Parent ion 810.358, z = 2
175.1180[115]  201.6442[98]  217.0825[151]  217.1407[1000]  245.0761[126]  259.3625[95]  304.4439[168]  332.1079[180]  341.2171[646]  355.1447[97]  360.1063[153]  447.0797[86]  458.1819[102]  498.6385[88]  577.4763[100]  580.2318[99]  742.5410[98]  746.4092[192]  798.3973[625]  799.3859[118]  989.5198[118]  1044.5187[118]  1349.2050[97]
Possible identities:
#1 TDDEDFVPSDASPPK (high, 90%)
Monoisotopic mass: 1618.6999 Da | Share of listed intensity explained: 34% | Bonds covered: 4 of 14 | Neutral mass: 1618.701 Da | Order taken from the database: T1-D2, E4-V7, P8-S12, P13-K15
Assigned peaks: 341.2171 [y3] | 798.3973 [y8] | 217.0825 [b2] | 332.1079 [b3]

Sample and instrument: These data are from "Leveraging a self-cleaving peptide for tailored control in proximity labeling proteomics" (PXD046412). This sample is of Homo sapiens origin. Experimental condition: material: cells; extract: streptavidin pull-down of biotinylated proteins. Digestion enzyme: trypsin. Instrument | Q Exactive HF. Peaks come from MaxQuant's processed lists, in which most multiply charged fragments are given as 1+.